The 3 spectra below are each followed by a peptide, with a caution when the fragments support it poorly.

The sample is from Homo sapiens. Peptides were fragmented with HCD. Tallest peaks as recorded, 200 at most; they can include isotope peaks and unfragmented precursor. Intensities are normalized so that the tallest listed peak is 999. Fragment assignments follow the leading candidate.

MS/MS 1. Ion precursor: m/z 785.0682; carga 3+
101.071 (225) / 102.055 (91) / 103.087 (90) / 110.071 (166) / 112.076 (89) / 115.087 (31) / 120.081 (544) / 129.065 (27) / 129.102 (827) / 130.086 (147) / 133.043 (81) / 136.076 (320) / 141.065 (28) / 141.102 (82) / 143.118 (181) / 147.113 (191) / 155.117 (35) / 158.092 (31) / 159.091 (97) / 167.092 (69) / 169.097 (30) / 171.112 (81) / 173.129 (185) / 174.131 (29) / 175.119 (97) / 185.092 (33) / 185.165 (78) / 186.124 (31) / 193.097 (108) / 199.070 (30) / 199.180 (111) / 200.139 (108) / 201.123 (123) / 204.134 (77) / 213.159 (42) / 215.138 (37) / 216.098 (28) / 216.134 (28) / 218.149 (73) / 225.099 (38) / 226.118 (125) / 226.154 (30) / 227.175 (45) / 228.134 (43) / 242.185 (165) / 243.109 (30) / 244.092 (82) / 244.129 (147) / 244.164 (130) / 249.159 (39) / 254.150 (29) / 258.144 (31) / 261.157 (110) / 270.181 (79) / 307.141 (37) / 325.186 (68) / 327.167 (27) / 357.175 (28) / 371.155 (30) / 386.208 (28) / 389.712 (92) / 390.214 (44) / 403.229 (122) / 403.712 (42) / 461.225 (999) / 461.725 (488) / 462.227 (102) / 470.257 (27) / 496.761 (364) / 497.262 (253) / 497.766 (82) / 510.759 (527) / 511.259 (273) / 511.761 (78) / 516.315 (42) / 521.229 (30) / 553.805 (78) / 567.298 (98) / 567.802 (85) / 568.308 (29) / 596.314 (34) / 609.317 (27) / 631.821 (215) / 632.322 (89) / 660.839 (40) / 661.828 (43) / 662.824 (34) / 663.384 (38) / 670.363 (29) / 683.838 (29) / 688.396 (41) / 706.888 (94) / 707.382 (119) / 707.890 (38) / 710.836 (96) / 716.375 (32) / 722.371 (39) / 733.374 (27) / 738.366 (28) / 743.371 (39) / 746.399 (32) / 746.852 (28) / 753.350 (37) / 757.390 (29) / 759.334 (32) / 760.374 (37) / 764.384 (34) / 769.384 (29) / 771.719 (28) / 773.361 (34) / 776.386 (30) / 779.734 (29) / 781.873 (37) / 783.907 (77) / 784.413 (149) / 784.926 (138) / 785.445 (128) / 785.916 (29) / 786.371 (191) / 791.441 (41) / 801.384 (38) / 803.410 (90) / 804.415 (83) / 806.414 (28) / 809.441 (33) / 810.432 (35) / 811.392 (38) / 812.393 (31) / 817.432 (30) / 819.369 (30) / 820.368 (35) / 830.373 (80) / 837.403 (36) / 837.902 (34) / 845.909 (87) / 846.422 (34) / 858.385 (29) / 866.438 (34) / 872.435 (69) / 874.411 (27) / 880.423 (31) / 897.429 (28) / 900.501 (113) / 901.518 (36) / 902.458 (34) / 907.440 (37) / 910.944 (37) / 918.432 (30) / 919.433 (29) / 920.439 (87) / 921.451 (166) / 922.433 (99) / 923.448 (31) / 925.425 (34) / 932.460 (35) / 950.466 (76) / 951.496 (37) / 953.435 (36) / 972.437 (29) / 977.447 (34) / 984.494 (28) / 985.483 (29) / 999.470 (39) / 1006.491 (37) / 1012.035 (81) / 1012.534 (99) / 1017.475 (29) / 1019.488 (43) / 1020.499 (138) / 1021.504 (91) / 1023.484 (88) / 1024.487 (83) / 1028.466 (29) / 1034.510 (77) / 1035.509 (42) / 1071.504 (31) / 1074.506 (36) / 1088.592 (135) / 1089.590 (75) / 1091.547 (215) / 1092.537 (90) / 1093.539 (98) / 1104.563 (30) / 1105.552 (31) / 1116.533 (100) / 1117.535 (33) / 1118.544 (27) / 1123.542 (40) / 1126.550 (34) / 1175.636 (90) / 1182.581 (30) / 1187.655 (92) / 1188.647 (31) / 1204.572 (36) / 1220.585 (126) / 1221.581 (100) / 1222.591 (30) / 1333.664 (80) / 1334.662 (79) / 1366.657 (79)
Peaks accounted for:
129.102	y1-H2O
120.081	immonium F
136.076	immonium Y
147.113	y1
244.129	y2-NH3
130.086	y1-NH3
1020.499	b9 M+1
707.382	y13-NH3++
261.157	y2
200.139	a2
922.433	b8
706.888	y13-H2O++
1021.504	b9 M+2
102.055	immonium E
228.134	b2
1019.488	b9
707.890	y13-NH3++ M+1
357.175	b3
Match: NIESAFPYPLSLVSTFPEVNK isolated at M+1
Probability: 20%
Alternatives: N[Deamidated]IESAFPYPLSLVSTFPEVNK 20%; NIESAFPYPLSLVSTFPEVN[Deamidated]K 10%
Measured neutral mass: 2352.183 Da (M+1 peak)

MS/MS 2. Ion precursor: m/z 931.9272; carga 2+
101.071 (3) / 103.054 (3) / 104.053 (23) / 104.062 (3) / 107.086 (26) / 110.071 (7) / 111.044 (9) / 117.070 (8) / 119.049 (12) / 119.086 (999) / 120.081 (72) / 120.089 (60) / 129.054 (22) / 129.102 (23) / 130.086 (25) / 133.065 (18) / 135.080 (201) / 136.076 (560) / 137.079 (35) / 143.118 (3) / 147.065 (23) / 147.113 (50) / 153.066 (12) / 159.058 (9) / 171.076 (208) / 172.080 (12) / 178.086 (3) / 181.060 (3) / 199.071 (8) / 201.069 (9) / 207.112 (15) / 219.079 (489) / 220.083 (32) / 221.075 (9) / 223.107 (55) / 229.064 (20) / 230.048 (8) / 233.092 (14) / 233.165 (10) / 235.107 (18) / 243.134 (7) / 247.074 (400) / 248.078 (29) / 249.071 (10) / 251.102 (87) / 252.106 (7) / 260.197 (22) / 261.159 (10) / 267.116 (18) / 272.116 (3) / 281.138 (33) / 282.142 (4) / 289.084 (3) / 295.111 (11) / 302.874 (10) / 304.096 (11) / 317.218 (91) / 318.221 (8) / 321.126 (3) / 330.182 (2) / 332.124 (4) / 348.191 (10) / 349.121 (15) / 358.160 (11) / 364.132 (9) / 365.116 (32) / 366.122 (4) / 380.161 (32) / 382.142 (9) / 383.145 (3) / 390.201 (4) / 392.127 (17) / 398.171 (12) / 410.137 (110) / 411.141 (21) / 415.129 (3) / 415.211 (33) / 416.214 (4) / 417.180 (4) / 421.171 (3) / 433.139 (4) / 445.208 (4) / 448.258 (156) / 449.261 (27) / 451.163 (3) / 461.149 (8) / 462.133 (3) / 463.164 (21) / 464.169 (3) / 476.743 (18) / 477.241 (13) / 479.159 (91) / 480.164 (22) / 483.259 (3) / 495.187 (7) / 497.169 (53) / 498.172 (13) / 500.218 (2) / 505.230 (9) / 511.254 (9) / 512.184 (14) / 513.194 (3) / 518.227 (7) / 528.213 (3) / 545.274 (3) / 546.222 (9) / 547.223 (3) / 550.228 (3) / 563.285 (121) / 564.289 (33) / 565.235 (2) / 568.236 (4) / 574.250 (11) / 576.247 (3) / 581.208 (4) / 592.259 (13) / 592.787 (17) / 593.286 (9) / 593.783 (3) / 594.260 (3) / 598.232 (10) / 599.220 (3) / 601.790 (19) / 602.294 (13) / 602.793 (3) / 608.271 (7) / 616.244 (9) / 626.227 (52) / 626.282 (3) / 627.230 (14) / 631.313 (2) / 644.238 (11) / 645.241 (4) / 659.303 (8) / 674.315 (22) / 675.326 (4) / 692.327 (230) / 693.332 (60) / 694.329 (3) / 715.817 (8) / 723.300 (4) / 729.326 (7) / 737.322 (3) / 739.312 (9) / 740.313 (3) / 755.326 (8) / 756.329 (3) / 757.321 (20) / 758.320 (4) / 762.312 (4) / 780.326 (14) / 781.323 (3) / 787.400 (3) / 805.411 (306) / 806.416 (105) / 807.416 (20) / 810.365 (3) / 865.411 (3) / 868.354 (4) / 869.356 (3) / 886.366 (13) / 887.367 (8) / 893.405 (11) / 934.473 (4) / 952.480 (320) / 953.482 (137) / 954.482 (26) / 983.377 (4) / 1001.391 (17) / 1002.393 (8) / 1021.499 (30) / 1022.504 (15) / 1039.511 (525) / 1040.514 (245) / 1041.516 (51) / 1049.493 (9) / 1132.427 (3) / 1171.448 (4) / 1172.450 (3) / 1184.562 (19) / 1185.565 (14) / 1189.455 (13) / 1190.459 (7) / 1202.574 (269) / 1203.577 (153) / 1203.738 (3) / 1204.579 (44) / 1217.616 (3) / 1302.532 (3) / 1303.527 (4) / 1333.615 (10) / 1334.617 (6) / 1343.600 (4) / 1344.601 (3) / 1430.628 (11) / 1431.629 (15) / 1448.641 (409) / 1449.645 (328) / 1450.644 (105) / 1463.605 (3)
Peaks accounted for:
136.076	immonium Y
1039.511	y9
219.079	int(DM-CO)
1448.641	y12
247.074	int(DM)
1449.645	y12 M+1
952.480	y8
805.411	y7
1202.574	y10
1040.514	y9 M+1
692.327	y6
448.258	y4
1203.577	y10 M+1
953.482	y8 M+1
563.285	y5
410.137	int(DMY)
1450.644	y12 M+2
806.416	y7 M+1
317.218	y3
251.102	int(YS)
120.081	immonium F
693.332	y6 M+1
223.107	int(YS-CO)
497.169	int(DMYS)
1041.516	y9 M+2
147.113	y1
1204.579	y10 M+2
137.079	immonium Y M+1
564.289	y5 M+1
220.083	int(DM-CO) M+1
1021.499	y9-H2O
248.078	int(DM) M+1
449.261	y4 M+1
954.482	y8 M+2
130.086	y1-NH3
104.053	immonium M
129.102	y1-H2O
260.197	y2
674.315	y6-H2O
411.141	int(DMY) M+1
807.416	y7 M+2
601.790	y10++
1184.562	y10-H2O
235.107	int(SF)
476.743	y8++
267.116	int(MY-CO)
592.787	y10-H2O++
1022.504	y9-H2O M+1
1431.629	y12-H2O M+1
207.112	int(SF-CO)
233.092	int(YS-H2O)
1185.565	y10-H2O M+1
498.172	int(DMYS) M+1
477.241	y8++ M+1
602.294	y10++ M+1
398.171	b3-NH3
1430.628	y12-H2O
295.111	int(MY)
358.160	int(LED)
304.096	int(DMG)
644.238	b5-NH3
1333.615	y11
261.159	int(FL)
348.191	int(SFL)
233.165	int(FL-CO)
505.230	int(FLED)
382.142	int(MYS)
364.132	int(MYS-H2O)
511.254	y9-H2O++
593.286	y10-H2O++ M+1
318.221	y3 M+1
715.817	y12-H2O++
252.106	int(YS) M+1
243.134	int(LE)
1334.617	y11 M+1
390.201	int(FLE)
417.180	int(DMGL)
934.473	y8-H2O
645.241	b5-NH3 M+1
433.139	int(EDMG)
787.400	y7-H2O
545.274	y5-H2O
593.783	y10-H2O++ M+2
694.329	y6 M+2
602.793	y10++ M+2
513.194	b4-NH3
383.145	int(MYS) M+1
330.182	int(SFL-H2O)
Match: [Carbamyl]-NEKDMYSFLEDMGLK
Probability: 55%
Alternatives: NEK[Carbamyl]DMYSFLEDMGLK 35%
The fragments leave the site open.
Protein: Alpha-2-macroglobulin (A2M, P01023) | Measured neutral mass: 1861.840 Da

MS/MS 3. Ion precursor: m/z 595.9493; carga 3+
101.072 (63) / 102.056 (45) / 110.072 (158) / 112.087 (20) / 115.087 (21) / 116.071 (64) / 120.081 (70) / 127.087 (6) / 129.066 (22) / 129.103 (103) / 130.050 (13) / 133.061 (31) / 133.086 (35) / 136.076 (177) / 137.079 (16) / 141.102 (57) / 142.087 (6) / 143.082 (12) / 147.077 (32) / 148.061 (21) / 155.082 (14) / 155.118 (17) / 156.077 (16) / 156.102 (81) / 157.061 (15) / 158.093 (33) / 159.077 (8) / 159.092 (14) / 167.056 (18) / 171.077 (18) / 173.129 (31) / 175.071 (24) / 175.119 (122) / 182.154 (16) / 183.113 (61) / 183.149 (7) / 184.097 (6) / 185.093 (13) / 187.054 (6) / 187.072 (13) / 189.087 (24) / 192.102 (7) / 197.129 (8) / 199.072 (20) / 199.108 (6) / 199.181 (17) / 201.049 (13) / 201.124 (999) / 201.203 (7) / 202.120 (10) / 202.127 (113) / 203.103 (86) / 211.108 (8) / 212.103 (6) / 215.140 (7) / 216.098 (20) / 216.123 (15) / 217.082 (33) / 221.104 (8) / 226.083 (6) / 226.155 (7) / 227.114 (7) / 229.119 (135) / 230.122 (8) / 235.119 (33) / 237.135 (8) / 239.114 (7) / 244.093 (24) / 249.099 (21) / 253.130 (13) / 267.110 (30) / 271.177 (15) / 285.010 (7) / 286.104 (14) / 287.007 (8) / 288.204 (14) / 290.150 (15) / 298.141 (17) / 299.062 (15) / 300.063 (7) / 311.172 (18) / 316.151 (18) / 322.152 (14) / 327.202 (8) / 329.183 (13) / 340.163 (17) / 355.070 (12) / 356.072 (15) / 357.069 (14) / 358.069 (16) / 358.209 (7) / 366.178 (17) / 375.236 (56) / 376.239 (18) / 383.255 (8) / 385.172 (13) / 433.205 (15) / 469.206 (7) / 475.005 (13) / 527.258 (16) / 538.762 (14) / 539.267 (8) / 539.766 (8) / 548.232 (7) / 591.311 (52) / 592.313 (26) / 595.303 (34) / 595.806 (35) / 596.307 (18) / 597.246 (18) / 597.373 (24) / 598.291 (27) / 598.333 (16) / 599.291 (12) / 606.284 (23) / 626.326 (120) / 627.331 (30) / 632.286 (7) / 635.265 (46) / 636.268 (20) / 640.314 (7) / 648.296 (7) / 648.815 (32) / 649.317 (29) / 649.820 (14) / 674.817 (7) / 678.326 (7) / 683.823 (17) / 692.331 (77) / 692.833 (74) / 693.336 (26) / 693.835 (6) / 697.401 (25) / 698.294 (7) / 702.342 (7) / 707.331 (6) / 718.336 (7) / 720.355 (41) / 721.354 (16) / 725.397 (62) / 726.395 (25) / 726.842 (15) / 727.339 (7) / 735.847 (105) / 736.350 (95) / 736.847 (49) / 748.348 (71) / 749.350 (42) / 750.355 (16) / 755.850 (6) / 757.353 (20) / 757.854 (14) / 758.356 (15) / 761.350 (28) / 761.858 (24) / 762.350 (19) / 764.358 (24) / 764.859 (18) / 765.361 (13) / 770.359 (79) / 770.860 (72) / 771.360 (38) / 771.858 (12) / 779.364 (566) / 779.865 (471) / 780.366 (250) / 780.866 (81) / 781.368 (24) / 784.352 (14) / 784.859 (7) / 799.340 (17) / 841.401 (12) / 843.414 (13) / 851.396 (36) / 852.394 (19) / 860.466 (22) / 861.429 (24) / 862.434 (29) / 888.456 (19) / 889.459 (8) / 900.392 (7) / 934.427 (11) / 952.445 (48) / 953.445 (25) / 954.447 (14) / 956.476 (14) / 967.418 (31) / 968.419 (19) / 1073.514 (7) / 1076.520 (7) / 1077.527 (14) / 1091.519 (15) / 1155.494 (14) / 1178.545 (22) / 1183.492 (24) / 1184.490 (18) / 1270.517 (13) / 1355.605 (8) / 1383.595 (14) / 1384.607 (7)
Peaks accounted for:
201.124	a2
779.364	y14++
779.865	y14++ M+1
780.366	y14++ M+2
229.119	b2
175.119	y1
202.127	a2 M+1
735.847	y13++
736.350	y13++ M+1
780.866	y14++ M+3
770.359	y14-H2O++
692.331	y12++
692.833	y12++ M+1
770.860	y14-H2O++ M+1
375.236	y3
591.311	y5
736.847	y13++ M+2
952.445	y8
102.056	immonium E
720.355	y6
771.360	y14-H2O++ M+2
851.396	y7
158.093	y1-NH3
217.082	int(ES)
648.815	y11++
147.077	int(SS-CO)
649.317	y11++ M+1
598.291	y10++
693.336	y12++ M+2
592.313	y5 M+1
953.445	y8 M+1
175.071	int(SS)
189.087	int(ST)
1178.545	y10-NH3
112.087	immonium R-NH3
199.072	int(ES-H2O)
852.394	y7 M+1
316.151	b3
376.239	y3 M+1
171.077	int(ST-H2O)
298.141	b3-H2O
683.823	y12-NH3++
721.354	y6 M+1
271.177	y2-NH3
157.061	int(SS-H2O)
726.842	y13-H2O++
1091.519	y9-NH3
288.204	y2
649.820	y11++ M+2
954.447	y8 M+2
385.172	b4-H2O
771.858	y14-H2O++ M+3
934.427	y8-H2O
230.122	b2 M+1
211.108	b2-H2O
358.209	y3-NH3
727.339	y13-H2O++ M+1
702.342	y6-H2O
693.835	y12++ M+3
Match: DISSSTSRTMESESLR
Probability: 99%
Chemical formula: C69H120N22O31S | Backbone bonds with an ion: 12 of 15 | Protein: Toll-like receptor 7 (TLR7, Q9NYK1) | Measured neutral mass: 1784.826 Da